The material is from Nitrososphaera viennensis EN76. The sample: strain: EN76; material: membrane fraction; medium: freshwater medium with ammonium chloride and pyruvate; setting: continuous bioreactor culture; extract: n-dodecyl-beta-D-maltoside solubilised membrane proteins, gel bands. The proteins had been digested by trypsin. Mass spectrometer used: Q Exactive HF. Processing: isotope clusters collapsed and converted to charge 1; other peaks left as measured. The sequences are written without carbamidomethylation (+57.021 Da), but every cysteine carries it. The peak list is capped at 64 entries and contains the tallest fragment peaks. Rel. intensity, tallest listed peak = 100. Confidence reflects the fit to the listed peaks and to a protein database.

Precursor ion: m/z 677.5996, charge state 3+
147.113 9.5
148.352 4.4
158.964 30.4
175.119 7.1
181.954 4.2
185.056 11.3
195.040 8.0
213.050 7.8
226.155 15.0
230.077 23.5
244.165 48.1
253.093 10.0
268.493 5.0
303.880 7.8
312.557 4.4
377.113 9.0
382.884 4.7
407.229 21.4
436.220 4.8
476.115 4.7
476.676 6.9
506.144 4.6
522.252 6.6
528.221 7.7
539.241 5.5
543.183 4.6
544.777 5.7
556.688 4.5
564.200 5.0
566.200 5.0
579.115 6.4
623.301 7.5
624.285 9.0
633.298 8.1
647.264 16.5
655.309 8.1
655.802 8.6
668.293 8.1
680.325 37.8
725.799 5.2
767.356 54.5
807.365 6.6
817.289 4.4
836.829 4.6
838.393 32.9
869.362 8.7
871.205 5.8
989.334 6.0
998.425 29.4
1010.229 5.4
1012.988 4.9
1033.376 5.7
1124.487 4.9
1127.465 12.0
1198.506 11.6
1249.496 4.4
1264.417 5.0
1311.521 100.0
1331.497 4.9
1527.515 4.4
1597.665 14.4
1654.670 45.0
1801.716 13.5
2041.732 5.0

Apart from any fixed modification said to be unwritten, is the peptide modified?
Yes, namely oxidation on M3.

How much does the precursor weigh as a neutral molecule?
2029.777 Da; that is (m/z − 1.00728) times 3.

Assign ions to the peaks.
147.11 = y1 +K, 244.17 = y2 +P, 407.23 = y3 +Y, 522.25 = y4 +D, 623.30 = y5 +T, 680.33 = y6 +G, 767.36 = y7 +S, 838.39 = y8 +A, 998.43 = y9 +C, 1127.47 = y10 +E, 1198.51 = y11 +A, 668.29 = y12^2 +H, 725.80 = y13^2 +D, 1597.67 = y14 +F, 1654.67 = y15 +G, 1801.72 = y16 +M[Oxidation], 230.08 = b2 +DN, 377.11 = b3 +M[Oxidation], 1033.38 = b9, 226.16 = y2-H2O, 213.05 = b2-NH3, 253.09 = int(DH)

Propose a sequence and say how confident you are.
DNM[Oxidation]GFDHAECASGTDYPK - secure, 99%

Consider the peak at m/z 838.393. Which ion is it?
m/z 838.393: y8, the last 8 residues (ASGTDYPK), charge 1+.